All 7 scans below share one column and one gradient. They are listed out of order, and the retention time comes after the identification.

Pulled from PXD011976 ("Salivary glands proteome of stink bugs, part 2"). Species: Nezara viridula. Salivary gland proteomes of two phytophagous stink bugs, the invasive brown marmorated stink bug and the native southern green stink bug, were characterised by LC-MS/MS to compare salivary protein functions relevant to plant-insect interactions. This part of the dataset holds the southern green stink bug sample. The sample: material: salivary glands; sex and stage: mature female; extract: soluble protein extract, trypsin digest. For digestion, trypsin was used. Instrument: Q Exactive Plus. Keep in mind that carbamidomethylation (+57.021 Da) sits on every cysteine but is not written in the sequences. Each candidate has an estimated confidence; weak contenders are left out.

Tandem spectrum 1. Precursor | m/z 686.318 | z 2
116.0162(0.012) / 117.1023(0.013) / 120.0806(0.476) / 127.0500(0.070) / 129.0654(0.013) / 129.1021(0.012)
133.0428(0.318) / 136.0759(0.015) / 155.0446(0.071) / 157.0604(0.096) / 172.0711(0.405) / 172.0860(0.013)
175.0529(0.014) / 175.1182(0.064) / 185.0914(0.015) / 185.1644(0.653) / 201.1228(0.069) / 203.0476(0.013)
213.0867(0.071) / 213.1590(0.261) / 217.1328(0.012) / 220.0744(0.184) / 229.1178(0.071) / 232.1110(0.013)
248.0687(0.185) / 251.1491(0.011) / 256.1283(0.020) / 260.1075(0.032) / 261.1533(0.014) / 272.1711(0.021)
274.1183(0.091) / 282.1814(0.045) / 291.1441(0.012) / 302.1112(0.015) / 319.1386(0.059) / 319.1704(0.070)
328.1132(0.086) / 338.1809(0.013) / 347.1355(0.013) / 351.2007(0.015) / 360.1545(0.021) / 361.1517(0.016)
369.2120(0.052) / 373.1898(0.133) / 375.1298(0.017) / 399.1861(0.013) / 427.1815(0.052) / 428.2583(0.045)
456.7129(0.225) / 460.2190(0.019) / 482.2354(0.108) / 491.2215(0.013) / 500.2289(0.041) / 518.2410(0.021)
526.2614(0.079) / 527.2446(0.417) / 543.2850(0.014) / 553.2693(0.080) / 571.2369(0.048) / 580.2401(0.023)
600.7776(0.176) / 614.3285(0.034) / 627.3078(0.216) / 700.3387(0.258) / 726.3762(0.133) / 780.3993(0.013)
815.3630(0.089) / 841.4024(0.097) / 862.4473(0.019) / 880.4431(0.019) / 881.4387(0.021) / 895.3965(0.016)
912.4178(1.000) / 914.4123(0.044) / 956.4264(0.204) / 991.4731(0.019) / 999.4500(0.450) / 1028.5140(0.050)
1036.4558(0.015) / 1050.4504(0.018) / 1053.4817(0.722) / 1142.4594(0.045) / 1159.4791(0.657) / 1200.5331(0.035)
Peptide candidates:
1. LVCSPDFAYGSR (highly likely, 90%)
Identified fragments: 912.4178 y8 | 1159.4791 y10 | 185.1644 a2 | 120.0806 imm(F) | 999.4500 y9 | 133.0428 imm(C(cam)) | 213.1590 b2 | 700.3387 y6 | 456.7129 y8++ | 248.0687 internal-CS | 220.0744 internal-CS-CO | 373.1898 b3 | 482.2354 y4 | 815.3630 y7 | 553.2693 y5 | 213.0867 internal-PD | 319.1704 y3 | 175.1182 y1 | 571.2369 y10-H2O++ | 1142.4594 y10-NH3 | 500.2289 y9++ | 260.1075 internal-VC | 580.2401 y10++ | 360.1545 internal-PDF | 460.2190 b4 | 895.3965 y8-NH3 | 185.0914 internal-SP | 136.0759 imm(Y) | 491.2215 y9-H2O++ | 232.1110 internal-VC-CO | 347.1355 internal-VCS | 399.1861 y7-H2O++
Probable co-eluting peptide: GNFPDDVTSTYR (2+), giving 172.0711 b2 | 319.1386 b3 | 338.1809 y2 | 526.2614 y4 | 627.3078 y5 | 726.3762 y6 | 841.4024 y7 | 956.4264 y8 | 1053.4817 y9
tR = 28.5 min

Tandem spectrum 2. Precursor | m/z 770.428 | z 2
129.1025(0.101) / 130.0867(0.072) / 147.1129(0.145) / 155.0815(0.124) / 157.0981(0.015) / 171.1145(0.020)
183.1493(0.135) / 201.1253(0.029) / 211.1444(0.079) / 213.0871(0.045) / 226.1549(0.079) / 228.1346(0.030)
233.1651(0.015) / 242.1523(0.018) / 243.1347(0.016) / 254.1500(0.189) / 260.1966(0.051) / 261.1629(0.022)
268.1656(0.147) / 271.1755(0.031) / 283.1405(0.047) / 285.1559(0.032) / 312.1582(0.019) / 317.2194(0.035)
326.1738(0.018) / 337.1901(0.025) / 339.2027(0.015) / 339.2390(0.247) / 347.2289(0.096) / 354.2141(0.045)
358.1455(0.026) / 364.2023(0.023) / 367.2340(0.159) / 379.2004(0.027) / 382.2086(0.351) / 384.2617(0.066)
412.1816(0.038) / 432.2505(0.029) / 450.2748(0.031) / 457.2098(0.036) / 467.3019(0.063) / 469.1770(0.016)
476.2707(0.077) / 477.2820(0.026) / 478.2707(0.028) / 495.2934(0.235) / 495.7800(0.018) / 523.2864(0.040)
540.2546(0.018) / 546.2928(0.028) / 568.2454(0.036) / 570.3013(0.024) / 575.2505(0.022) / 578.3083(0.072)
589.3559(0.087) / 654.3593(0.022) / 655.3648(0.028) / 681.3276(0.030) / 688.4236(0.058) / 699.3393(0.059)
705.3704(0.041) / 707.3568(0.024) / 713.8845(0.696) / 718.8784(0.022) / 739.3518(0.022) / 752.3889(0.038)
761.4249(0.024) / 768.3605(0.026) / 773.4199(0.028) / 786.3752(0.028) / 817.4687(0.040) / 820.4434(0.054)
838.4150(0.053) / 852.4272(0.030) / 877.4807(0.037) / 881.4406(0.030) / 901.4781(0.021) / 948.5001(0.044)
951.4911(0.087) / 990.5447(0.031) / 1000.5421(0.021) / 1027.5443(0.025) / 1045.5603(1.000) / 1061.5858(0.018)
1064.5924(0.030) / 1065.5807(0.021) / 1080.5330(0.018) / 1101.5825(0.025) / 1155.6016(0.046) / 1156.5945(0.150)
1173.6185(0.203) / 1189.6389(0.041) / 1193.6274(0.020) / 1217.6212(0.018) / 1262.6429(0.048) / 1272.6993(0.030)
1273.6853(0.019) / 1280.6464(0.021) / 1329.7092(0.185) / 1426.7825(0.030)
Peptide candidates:
1. LPGVQPMEVLESIK (almost certain, 99%)
Identified fragments: 1045.5603 y9 | 713.8845 y13++ | 382.2086 internal-PGVQ | 339.2390 a4 | 495.2934 b5 | 1173.6185 y10 | 254.1500 internal-PGV | 1329.7092 y12 | 367.2340 b4 | 1156.5945 y10-NH3 | 268.1656 b3 | 147.1129 y1 | 183.1493 a2 | 155.0815 internal-PG | 129.1025 y1-H2O | 347.2289 y3 | 589.3559 y5 | 951.4911 b9 | 211.1444 b2 | 476.2707 y4 | 130.0867 y1-NH3 | 578.3083 y10-H2O++ | 699.3393 internal-PMEVLE | 688.4236 y6 | 260.1966 y2 | 1262.6429 b12-H2O | 1155.6016 y10-H2O | 948.5001 y8 | 705.3704 b7-H2O | 523.2864 y9++ | 817.4687 y7 | 457.2098 internal-PMEV | 285.1559 internal-GVQ | 228.1346 internal-VQ | 852.4272 b8 | 201.1253 internal-SI | 478.2707 b5-NH3 | 477.2820 b5-H2O | 358.1455 internal-PME | 1027.5443 y9-H2O | 761.4249 parent-H2O++ | 1280.6464 b12 | 1193.6274 b11 | 243.1347 internal-LE | 157.0981 internal-GV
tR = 51.5 min

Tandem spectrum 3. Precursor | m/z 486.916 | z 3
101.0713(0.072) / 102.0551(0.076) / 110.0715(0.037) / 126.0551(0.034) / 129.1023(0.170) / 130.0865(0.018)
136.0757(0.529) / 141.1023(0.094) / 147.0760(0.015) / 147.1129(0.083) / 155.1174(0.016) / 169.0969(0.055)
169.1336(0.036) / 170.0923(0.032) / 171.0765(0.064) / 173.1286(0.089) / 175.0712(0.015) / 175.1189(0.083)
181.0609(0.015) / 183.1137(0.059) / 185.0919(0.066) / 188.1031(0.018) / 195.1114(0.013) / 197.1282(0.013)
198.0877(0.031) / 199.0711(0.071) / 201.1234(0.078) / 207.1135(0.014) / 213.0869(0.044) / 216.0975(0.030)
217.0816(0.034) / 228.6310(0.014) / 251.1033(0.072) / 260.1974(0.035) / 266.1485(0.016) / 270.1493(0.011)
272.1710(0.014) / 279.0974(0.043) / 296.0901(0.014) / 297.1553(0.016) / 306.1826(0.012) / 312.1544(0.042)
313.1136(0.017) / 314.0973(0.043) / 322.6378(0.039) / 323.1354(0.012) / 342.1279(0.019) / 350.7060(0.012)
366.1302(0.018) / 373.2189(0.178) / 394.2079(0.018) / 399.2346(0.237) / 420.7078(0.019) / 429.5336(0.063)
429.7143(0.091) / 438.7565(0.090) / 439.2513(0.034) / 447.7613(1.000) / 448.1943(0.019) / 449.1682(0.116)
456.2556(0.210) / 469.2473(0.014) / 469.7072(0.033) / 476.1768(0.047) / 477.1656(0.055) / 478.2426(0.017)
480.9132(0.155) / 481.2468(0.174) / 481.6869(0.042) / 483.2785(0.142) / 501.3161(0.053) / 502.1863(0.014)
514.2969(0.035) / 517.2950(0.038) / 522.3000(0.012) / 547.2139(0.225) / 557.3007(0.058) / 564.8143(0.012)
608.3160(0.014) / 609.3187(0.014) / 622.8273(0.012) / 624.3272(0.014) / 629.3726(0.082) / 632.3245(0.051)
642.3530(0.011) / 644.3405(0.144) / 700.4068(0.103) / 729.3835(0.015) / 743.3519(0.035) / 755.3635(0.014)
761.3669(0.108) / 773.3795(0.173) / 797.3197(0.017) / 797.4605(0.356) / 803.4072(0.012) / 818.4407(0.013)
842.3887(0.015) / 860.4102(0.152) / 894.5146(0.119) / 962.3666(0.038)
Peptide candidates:
1. QSDYAPPAQKPTR (almost certain, 99%)
Identified fragments: 447.7613 y8++ | 136.0757 imm(Y) | 797.4605 y7 | 399.2346 y7++ | 547.2139 b5-H2O | 373.2189 y3 | 481.2468 parent-H2O+++ iso1 | 480.9132 parent-H2O+++ | 483.2785 y9++ | 894.5146 y8 | 700.4068 y6 | 141.1023 internal-AP-CO | 438.7565 y8-H2O++ | 175.1189 y1 | 629.3726 y5 | 101.0713 a1 | 251.1033 internal-DY-CO | 199.0711 b2-NH3 | 477.1656 b4-NH3 | 169.0969 internal-AP | 501.3161 y4 | 476.1768 b4-H2O | 279.0974 internal-DY | 314.0973 b3-NH3 | 439.2513 y8-NH3++ | 198.0877 b2-H2O | 216.0975 b2 | 394.2079 internal-PPAQ | 188.1031 a2 | 366.1302 internal-SDY | 313.1136 b3-H2O | 266.1485 internal-APP | 297.1553 internal-PAQ | 195.1114 internal-PP | 350.7060 y6++ | 306.1826 y5-H2O++ | 522.3000 internal-PPAQK | 564.8143 y10++
Probable co-eluting peptide: DPEDQEIK (2+), giving 147.1129 y1 | 213.0869 b2 | 260.1974 y2 | 342.1279 b3 | 517.2950 y4 | 632.3245 y5 | 761.3669 y6
tR = 13.2 min

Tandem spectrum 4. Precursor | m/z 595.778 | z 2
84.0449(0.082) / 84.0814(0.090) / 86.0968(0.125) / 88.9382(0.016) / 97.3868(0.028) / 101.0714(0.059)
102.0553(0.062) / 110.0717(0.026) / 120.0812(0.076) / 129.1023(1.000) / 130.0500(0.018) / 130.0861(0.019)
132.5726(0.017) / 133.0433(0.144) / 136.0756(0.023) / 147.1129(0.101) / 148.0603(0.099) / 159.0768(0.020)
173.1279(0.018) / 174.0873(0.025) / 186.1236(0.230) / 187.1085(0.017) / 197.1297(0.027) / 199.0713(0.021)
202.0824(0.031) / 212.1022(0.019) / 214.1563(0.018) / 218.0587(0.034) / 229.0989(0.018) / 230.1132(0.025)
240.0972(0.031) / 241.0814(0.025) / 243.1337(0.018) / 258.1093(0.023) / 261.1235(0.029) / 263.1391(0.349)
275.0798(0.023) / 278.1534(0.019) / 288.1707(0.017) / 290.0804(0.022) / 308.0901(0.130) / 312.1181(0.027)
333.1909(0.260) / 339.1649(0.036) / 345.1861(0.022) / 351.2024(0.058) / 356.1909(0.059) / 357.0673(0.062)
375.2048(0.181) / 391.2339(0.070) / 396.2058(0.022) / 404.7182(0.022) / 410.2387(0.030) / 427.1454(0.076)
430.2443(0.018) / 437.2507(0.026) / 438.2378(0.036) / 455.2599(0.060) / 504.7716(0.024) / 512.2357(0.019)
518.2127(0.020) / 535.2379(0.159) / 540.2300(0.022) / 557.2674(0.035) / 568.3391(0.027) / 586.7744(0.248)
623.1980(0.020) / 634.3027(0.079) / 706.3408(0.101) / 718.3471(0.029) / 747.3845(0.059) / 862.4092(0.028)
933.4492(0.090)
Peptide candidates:
1. QEADLVCPMK (almost certain, 99%)
Identified fragments: 129.1023 y1-H2O | 586.7744 parent-H2O++ | 375.2048 y3 | 535.2379 y4 | 133.0433 imm(C(cam)) | 86.0968 imm(L/I) | 147.1129 y1 | 933.4492 y8 | 84.0814 imm(K-NH3) | 84.0449 imm(E-H2O) | 634.3027 y5 | 427.1454 b4-NH3 | 102.0553 imm(E) | 101.0714 a1 | 747.3845 y6 | 557.2674 b5 | 240.0972 b2-H2O | 261.1235 y2-NH3 | 862.4092 y7 | 312.1181 b3-NH3 | 230.1132 a2 | 241.0814 b2-NH3 | 258.1093 b2 | 540.2300 b5-NH3 | 518.2127 y4-NH3 | 278.1534 y2 | 130.0861 y1-NH3
tR = 23.4 min

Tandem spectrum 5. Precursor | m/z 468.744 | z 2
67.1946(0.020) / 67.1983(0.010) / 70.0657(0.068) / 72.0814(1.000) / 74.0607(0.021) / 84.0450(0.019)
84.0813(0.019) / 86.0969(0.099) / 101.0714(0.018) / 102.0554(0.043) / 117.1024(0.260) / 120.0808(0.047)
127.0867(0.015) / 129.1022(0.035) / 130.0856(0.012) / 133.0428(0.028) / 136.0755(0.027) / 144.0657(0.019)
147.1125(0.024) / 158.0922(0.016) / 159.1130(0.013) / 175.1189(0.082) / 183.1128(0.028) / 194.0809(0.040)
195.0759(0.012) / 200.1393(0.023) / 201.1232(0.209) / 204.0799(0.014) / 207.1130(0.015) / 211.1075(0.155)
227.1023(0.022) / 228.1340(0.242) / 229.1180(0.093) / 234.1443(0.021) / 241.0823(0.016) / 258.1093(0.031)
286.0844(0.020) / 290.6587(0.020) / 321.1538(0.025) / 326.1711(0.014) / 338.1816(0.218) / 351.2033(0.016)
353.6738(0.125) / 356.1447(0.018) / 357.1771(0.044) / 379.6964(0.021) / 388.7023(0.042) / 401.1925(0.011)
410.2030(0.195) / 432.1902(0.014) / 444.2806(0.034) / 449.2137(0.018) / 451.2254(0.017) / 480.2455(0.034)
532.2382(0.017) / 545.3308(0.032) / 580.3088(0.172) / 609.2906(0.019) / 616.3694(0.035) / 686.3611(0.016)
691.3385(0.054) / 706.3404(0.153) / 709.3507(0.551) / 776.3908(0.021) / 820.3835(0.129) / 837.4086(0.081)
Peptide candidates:
1. VQEIEYR (almost certain, 99%)
Identified fragments: 72.0814 imm(V) | 709.3507 y5 | 228.1340 b2 | 338.1816 y2 | 410.2030 y6-H2O++ | 580.3088 y4 | 211.1075 b2-NH3 | 820.3835 y6-NH3 | 86.0969 imm(L/I) | 175.1189 y1 | 837.4086 y6 | 691.3385 y5-H2O | 357.1771 b3 | 102.0554 imm(E) | 258.1093 internal-QE | 136.0755 imm(Y) | 321.1538 y2-NH3 | 200.1393 a2 | 290.6587 y4++ | 84.0450 imm(E-H2O) | 449.2137 y3-H2O | 101.0714 imm(Q) | 158.0922 y1-NH3
Probable co-eluting peptide: VEPEEGFK (2+), giving 147.1125 y1 | 229.1180 b2 | 326.1711 b3 | 351.2033 y3 | 480.2455 y4 | 609.2906 y5 | 706.3404 y6
tR = 17.5 min

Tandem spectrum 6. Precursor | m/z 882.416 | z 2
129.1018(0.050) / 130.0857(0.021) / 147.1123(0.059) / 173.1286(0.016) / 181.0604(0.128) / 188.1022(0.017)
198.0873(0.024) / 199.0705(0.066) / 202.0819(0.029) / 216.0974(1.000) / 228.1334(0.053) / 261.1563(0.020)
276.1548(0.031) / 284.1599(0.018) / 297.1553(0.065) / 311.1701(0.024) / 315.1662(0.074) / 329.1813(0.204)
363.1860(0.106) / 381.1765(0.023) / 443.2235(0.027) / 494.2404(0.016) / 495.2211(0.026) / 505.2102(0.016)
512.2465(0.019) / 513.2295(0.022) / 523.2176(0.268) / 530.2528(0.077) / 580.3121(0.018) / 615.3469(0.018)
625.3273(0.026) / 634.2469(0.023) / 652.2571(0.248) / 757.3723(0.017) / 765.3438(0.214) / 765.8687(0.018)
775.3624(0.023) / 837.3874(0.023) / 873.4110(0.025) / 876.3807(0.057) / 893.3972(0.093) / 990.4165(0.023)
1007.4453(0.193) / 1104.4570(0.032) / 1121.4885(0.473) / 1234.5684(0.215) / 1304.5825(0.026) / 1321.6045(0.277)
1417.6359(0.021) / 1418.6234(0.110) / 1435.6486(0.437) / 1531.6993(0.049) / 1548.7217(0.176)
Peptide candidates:
1. SQINSLNNQLECSEK (almost certain, 99%)
Identified fragments: 216.0974 b2 | 1121.4885 y9 | 1435.6486 y12 | 1321.6045 y11 | 523.2176 y4 | 652.2571 y5 | 1234.5684 y10 | 765.3438 y6 | 329.1813 b3 | 1007.4453 y8 | 1548.7217 y13 | 1418.6234 y12-NH3 | 363.1860 y3 | 893.3972 y7 | 530.2528 b5 | 315.1662 internal-INS | 199.0705 b2-NH3 | 297.1553 internal-INS-H2O | 147.1123 y1 | 876.3807 y7-NH3 | 228.1334 internal-IN | 129.1018 y1-H2O | 1531.6993 y13-NH3 | 1104.4570 y9-NH3 | 276.1548 y2 | 202.0819 internal-NS | 443.2235 b4 | 625.3273 b6-H2O | 495.2211 y8-H2O++ | 1304.5825 y11-NH3 | 873.4110 parent-H2O++ | 311.1701 b3-H2O | 198.0873 b2-H2O | 634.2469 y5-H2O | 990.4165 y8-NH3 | 513.2295 b5-NH3 | 1417.6359 y12-H2O | 130.0857 y1-NH3 | 512.2465 b5-H2O | 765.8687 y13-H2O++ | 188.1022 a2 | 505.2102 y4-H2O
tR = 23.4 min

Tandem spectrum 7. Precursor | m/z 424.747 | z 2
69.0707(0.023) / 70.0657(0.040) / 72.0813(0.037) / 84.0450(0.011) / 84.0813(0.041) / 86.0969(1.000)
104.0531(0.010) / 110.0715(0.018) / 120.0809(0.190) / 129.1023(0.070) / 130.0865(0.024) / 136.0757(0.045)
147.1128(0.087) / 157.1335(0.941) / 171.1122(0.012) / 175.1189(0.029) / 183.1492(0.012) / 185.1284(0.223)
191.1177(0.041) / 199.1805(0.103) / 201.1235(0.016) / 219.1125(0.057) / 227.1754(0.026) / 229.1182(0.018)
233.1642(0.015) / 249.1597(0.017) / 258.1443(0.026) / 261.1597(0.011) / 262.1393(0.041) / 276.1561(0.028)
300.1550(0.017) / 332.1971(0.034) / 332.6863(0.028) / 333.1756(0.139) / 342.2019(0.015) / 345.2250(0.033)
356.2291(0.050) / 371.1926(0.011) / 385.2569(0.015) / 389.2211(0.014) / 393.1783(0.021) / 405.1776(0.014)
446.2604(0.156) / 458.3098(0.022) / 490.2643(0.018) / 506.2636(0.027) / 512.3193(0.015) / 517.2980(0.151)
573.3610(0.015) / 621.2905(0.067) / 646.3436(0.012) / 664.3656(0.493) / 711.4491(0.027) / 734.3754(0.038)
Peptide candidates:
1. AIFALGEK (almost certain, 99%)
Identified fragments: 86.0969 imm(L/I) | 157.1335 a2 | 664.3656 y6 | 185.1284 b2 | 120.0809 imm(F) | 446.2604 y4 | 517.2980 y5 | 333.1756 y3 | 147.1128 y1 | 129.1023 y1-H2O | 219.1125 internal-FA | 84.0813 imm(K-NH3) | 191.1177 internal-FA-CO | 332.1971 b3 | 332.6863 y6++ | 276.1561 y2 | 258.1443 y2-H2O | 130.0865 y1-NH3 | 300.1550 internal-LGE | 233.1642 internal-IF-CO | 389.2211 internal-FALG | 171.1122 internal-LG | 371.1926 internal-ALGE | 261.1597 internal-IF | 84.0450 imm(E-H2O)
tR = 30.7 min